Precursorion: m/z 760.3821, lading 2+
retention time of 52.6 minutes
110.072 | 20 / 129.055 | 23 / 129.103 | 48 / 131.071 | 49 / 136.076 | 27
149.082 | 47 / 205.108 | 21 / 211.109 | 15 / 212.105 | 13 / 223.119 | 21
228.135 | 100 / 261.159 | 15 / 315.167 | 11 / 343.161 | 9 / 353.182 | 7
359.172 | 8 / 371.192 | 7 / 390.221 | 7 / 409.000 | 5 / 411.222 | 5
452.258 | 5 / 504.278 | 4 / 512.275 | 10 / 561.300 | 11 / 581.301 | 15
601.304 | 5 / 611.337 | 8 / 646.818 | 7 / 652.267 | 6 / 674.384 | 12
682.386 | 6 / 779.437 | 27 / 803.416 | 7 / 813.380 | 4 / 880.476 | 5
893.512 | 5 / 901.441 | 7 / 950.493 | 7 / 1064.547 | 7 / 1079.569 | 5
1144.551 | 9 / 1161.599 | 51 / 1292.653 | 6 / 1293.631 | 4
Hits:
  LNMPNFELGKDNK: secure, 99%
Modified residues: none | Molecular formula: C66H106N18O21S | Precursor mass error: -0.3 ppm | Explained intensity: 47% | Backbone bonds with an ion: 9 of 12 | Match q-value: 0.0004 | From protein: Elongation factor 1-gamma, putative (PF3D7_1338300, A0A5K1K967) | Residues: 28-40 | Measured neutral mass: 1518.750 Da
Marked peaks: [(261.159, "y2"), (504.278, "y4"), (561.300, "y5"), (674.384, "y6"), (803.416, "y7"), (950.493, "y8"), (1064.547, "y9"), (1161.599, "y10"), (581.301, "y10^2"), (1292.653, "y11"), (646.818, "y11^2"), (228.135, "b2"), (359.172, "b3"), (129.103, "y1-18"), (1144.551, "y10-17"), (211.109, "b2-17")]

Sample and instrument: Sampled organism(s): Plasmodium falciparum 3D7. Recorded for this sample: strain: 3D7. The protease here was trypsin. For these measurements the instrument was Q Exactive HF-X and fragmentation was done by HCD.